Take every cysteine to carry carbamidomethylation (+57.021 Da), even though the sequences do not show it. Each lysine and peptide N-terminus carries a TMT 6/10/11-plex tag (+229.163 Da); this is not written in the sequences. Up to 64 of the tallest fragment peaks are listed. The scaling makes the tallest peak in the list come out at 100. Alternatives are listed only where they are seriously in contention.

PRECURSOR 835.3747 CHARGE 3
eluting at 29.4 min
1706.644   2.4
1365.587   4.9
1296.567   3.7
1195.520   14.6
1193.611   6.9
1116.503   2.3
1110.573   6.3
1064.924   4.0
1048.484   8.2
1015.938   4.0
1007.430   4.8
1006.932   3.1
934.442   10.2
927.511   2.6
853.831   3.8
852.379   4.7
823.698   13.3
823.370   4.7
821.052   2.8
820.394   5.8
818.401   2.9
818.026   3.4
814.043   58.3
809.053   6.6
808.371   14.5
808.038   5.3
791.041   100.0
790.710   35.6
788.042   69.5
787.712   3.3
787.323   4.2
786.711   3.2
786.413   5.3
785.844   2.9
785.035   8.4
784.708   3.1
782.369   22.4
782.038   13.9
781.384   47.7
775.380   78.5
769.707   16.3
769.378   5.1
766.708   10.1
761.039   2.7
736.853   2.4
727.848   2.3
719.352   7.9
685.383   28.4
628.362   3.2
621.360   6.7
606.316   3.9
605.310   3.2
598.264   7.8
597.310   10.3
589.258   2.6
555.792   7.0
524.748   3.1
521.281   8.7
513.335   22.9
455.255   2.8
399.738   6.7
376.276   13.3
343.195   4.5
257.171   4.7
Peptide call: SSSNNTNNM(ox)TS(ph)NEIGDHK
Conf.: 99%
Share of listed intensity explained: 32% | Backbone bonds with an ion: 15 of 17 | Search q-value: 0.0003 | Species: Plasmodium falciparum | Order taken from the database: S1-S3
Peak labels:
376.276  y1
513.335  y2
257.171  y2 2+
628.362  y3
685.383  y4
343.195  y4 2+
399.738  y5 2+
927.511  y6
521.281  y7 2+
785.844  y11 2+
1007.430  y15 2+
605.310  b4
719.352  b5
820.394  b6
934.442  b7
1048.484  b8
1195.520  b9
1296.567  b10
1706.644  b13
1064.924  b17 2+
455.255  y6-H2O 2+
1110.573  y8-H3PO4
555.792  y8-H3PO4 2+
606.316  y9-H3PO4 2+
736.853  y11-H3PO4 2+
1365.587  b11-H3PO4
1015.938  b17-H3PO4 2+
814.043  p-CH4SO 3+

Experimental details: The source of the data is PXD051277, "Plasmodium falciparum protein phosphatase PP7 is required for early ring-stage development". The sample was taken from Plasmodium falciparum 3D7. Conditions of this sample: strain: 3D7 DiCre PP7-HA:loxP; material: schizonts (saponin-lysed parasite pellet); medium: RPMI 1640 with Albumax II in human erythrocytes; extract: SMOAC phosphopeptide enrichment, basic reversed-phase fractionation; tmt channels: vehicle (DMSO) vs rapamycin-induced PP7 disruption, 5 each; fraction: fraction 4. Peptides were produced with trypsin as the protease. Data were collected with CID fragmentation on Orbitrap Eclipse.